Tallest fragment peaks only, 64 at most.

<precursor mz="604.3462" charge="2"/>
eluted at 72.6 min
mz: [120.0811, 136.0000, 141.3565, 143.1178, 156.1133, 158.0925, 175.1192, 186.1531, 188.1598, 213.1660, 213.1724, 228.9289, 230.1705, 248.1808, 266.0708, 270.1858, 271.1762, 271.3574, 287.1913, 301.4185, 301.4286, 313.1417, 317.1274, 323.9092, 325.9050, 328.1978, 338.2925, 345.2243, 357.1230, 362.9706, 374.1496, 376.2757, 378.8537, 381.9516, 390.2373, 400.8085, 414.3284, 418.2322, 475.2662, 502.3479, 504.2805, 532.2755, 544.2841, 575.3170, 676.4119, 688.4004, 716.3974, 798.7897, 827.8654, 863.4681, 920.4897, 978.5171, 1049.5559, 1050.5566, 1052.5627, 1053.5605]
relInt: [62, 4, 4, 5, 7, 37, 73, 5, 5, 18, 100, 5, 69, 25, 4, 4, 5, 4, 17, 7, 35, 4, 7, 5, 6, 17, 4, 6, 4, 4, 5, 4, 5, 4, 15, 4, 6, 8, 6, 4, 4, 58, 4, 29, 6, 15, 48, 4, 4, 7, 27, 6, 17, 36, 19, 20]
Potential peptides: {"[TMT6plex]-GMNALFGLR": "99%"}
PTMs: a TMT 6/10/11-plex tag on the N-terminus | Mass error: +2.7 ppm | Share of listed intensity explained: 53% | Protein match: C2 domain-containing protein 5 (C2cd5, Q7TPS5) | Protein positions: 557-565 | Organism: Mus musculus | Neutral mass: 1206.678 Da | Stretches of unproven order: A4-L5
Peak labels:
- y1, 175.1192
- tag ion, 230.1705
- imm. F, 120.0811
- b3, 532.2755
- b5, 716.3974
- y1-17, 158.0925
- b7, 920.4897
- y3-17, 328.1978
- b1, 287.1913
- a2, 390.2373
- a5, 688.4004
- b2, 418.2322
- int. MNA, 317.1274
- b6, 863.4681
- y3, 345.2243
- y4-17, 475.2662
- y6, 676.4119
- y2-17, 271.1762
- a3, 504.2805

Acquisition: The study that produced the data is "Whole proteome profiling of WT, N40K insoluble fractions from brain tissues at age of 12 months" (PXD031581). The origin of the sample is Mus musculus. Conditions of this sample: run type: fraction series; material: hippocampus; time: 12 months of age; extract: RIPA-insoluble fraction (8 M urea, 2% SDS); tmt mix: wild type and N40K transgenic; fraction: 34. enzyme=trypsin. Run on Q Exactive HF, fragmented with HCD.